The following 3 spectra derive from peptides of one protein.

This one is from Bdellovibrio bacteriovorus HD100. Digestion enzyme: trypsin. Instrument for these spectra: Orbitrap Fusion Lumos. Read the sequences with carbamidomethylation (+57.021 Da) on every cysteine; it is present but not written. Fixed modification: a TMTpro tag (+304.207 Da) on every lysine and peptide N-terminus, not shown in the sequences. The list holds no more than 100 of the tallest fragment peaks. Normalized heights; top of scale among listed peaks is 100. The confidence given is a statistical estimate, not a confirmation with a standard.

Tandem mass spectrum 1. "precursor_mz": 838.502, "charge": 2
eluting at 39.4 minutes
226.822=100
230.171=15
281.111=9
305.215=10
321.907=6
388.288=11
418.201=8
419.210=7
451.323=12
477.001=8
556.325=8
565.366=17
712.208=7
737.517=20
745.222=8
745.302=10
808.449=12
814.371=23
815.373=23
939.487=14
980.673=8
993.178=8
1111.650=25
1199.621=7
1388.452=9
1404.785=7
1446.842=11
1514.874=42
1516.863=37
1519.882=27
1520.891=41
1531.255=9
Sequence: KMAGDNK
Est. probability: 90%
Alternative assignments: n/a
Ions assigned:
- b5, 1111.650
- b1, 737.517
- y2, 565.366
- y6, 939.487
- y1, 451.323
- y5, 808.449
- cleaved tag, 305.215
- b5^2, 556.325

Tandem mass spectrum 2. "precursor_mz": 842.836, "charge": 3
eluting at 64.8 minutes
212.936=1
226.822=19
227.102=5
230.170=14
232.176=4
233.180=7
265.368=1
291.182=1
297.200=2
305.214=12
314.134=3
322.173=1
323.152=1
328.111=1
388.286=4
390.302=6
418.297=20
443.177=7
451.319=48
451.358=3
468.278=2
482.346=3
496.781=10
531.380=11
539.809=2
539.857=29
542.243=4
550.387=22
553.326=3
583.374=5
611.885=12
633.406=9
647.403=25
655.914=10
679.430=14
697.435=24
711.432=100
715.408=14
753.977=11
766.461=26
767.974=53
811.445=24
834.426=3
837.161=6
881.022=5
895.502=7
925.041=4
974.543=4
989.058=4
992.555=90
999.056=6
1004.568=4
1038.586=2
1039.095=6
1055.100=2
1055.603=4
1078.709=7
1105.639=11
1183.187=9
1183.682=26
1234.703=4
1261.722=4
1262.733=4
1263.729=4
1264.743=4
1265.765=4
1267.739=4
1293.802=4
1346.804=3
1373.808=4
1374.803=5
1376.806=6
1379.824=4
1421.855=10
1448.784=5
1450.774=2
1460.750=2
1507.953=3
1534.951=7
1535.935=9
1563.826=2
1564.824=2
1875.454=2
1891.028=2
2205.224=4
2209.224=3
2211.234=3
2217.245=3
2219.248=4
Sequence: LIKDSGAQLPESEVK
Est. probability: 99%
Alternative assignments: n/a
Ions assigned:
- b8^2, 711.432
- y6, 992.555
- b9^2, 767.974
- y1, 451.319
- b4^2, 539.857
- y4, 766.461
- b7^2, 647.403
- y2, 550.387
- b1, 418.297
- y3, 679.430
- cleaved tag, 305.214
- b6^2, 611.885
- y7, 1105.639
- b2, 531.380
- y6^2, 496.781
- b8, 1421.855
- y5, 895.502
- b9, 1534.951
- internal-PESE, 443.177
- b4, 1078.709
- a1, 390.302
- precursor-NH3^3, 837.161
- y11, 1448.784
- internal-PE, 227.102
- b5^2, 583.374
- b11^2, 881.022
- b7, 1293.802
- internal-PESEV, 542.243
- b13^2, 989.058
- y14^2+i, 1055.603
- y6-H2O, 974.543
- b3^2, 482.346
- internal-PES, 314.134
- y7^2, 553.326
- y14^2, 1055.100
- y12+i, 1564.824
- b14^2, 1038.586
- y12, 1563.826

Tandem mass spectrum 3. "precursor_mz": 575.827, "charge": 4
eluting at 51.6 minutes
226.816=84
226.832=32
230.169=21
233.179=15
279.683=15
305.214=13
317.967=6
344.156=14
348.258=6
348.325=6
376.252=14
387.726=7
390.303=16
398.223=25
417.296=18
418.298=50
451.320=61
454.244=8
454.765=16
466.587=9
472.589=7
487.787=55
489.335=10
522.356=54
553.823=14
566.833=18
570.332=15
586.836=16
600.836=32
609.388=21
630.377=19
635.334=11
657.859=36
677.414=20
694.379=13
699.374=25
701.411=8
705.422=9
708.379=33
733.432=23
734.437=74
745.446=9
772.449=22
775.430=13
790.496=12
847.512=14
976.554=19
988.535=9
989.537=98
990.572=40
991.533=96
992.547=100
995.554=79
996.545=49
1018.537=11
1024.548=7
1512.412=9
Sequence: RQAVTNPENTIYSAK
Est. probability: 99%
Alternative assignments: n/a
Ions assigned:
- y1, 451.320
- b6^2, 487.787
- y2, 522.356
- b9^2, 657.859
- b10^2, 708.379
- b8^2, 600.836
- b10-H2O^2, 699.374
- y4, 772.449
- y3, 609.388
- cleaved tag, 305.214

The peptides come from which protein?
Chaperone protein DnaK (dnaK, Q6MNF8).

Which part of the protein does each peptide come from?
RQAVTNPENTIYSAK (56-70), KMAGDNK (438-444), LIKDSGAQLPESEVK (541-555).

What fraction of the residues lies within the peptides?
Sequence coverage: 37/637 residues, 6%.